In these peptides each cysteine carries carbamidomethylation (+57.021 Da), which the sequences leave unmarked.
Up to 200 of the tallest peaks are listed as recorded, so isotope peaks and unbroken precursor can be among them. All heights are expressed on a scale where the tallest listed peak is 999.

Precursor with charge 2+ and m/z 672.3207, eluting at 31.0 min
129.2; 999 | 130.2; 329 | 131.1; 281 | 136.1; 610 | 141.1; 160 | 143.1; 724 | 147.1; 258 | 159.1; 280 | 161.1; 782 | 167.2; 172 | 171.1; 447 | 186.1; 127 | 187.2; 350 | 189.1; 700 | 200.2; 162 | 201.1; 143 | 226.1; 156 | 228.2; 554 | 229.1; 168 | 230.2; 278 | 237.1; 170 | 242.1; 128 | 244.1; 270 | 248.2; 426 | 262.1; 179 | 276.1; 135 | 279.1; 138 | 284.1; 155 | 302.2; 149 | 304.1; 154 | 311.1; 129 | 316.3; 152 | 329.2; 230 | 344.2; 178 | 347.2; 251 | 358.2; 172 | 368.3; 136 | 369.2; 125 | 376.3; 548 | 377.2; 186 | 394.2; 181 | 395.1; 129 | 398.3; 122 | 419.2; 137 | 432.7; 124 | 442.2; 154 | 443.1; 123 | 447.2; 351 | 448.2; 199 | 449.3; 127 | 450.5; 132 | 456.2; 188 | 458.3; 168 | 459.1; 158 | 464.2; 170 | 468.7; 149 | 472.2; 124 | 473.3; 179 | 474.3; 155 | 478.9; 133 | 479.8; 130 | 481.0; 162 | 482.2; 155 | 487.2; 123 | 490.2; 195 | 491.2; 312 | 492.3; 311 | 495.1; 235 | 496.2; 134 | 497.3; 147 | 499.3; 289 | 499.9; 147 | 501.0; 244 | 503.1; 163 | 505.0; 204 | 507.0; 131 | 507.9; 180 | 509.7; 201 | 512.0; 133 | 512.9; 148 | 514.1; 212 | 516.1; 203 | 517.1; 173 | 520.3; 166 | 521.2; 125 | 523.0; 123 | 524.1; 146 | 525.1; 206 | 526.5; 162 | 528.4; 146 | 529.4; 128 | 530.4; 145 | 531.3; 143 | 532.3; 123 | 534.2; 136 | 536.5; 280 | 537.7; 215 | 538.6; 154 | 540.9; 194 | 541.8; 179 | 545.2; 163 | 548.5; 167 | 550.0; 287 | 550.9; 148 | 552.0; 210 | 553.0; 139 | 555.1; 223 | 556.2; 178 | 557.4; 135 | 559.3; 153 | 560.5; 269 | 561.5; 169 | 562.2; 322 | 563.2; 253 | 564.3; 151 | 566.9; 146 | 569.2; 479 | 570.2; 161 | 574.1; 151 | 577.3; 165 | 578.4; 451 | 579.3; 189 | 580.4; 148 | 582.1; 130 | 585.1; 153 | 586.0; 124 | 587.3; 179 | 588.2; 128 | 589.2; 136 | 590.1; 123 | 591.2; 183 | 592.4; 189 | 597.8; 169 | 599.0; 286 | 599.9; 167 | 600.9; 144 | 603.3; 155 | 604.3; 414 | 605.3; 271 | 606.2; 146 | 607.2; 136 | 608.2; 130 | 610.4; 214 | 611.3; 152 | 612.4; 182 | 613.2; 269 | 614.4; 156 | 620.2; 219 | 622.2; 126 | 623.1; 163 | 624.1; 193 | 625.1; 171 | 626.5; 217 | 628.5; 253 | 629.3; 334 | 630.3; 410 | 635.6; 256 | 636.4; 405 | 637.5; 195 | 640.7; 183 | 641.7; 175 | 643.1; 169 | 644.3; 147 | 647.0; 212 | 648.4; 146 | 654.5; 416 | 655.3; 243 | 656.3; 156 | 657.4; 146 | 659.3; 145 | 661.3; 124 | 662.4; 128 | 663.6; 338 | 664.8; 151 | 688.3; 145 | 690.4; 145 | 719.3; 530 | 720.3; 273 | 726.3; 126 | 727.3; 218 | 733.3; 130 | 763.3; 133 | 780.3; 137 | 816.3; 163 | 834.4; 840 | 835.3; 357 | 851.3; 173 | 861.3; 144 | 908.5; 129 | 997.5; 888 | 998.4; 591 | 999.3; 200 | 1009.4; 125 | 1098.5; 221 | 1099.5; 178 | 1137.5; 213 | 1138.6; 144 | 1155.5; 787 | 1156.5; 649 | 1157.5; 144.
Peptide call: STGTYDDLDKTK
Match probability: 99%
Chemical formula: C56H90N14O24 | Calculated mass: 1342.6252 Da | Error: +1.2 ppm | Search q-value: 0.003 | Protein: guanylate cyclase (PBANKA_0910300, A0A509ALT1) | Position in protein: 1350-1361 | Taxon: Plasmodium berghei | Precursor neutral mass: 1342.627 Da | Order not shown by the fragments: none
Ion assignments: [(129.2, "y1-H2O"), (136.1, "imm. Y"), (147.1, "y1"), (161.1, "a2"), (171.1, "b2-H2O"), (189.1, "b2"), (248.2, "y2"), (329.2, "b4-H2O"), (347.2, "b4"), (376.3, "y3"), (377.2, "y3 M+1"), (491.2, "y4"), (578.4, "y10^2"), (604.3, "y5"), (629.3, "y11^2"), (663.6, "p-H2O^2"), (719.3, "y6"), (720.3, "y6 M+1"), (834.4, "y7"), (835.3, "y7 M+1"), (997.5, "y8"), (998.4, "y8 M+1"), (1098.5, "y9"), (1099.5, "y9 M+1"), (1155.5, "y10"), (1156.5, "y10 M+1")]

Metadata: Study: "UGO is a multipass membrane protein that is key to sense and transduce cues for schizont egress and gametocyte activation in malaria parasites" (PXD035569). Source organism: Plasmodium berghei ANKA. Co-immunoprecipitation from purified gametocytes, on-bead trypsin digestion; nanoLC (Easy nLC1200) ESI-MS/MS on Orbitrap Fusion Lumos, data-dependent acquisition, MS1 at 120000 resolution, 3 s cycle. The sample: strain: ANKA; material: purified gametocytes; extract: co-immunoprecipitation, on-bead trypsin digest. The digesting enzyme was trypsin. Spectra were acquired on Orbitrap Fusion Lumos. The fragment scans are low resolution (about ±0.5 m/z).